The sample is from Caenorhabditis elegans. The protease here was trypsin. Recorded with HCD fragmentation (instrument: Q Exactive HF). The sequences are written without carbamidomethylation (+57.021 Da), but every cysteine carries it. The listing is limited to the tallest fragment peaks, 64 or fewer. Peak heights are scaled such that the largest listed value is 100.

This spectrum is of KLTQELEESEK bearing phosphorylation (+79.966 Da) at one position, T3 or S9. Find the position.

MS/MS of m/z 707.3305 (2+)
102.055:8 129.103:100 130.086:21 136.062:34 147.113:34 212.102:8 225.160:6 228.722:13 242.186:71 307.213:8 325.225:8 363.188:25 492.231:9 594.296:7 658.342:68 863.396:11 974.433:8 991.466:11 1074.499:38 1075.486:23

The modification must be on T3, not on S9, to fit y3 at 363.188, y7 at 863.396 and y8 at 991.466. T3 is the site: KLT[+79.9663]QELEESEK.

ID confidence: high
Matched peaks: {"immonium E": 102.06, "y1-H2O": 129.10, "y1-NH3": 130.09, "y1": 147.11, "b2-NH3": 225.16, "b2": 242.19, "b3-H3PO4": 325.23, "y3": 363.19, "y4": 492.23, "y10-H3PO4(2+)": 594.30, "precursor-H3PO4(2+)": 658.34, "y7": 863.40, "y8-NH3": 974.43, "y8": 991.47, "y9-H3PO4": 1074.50}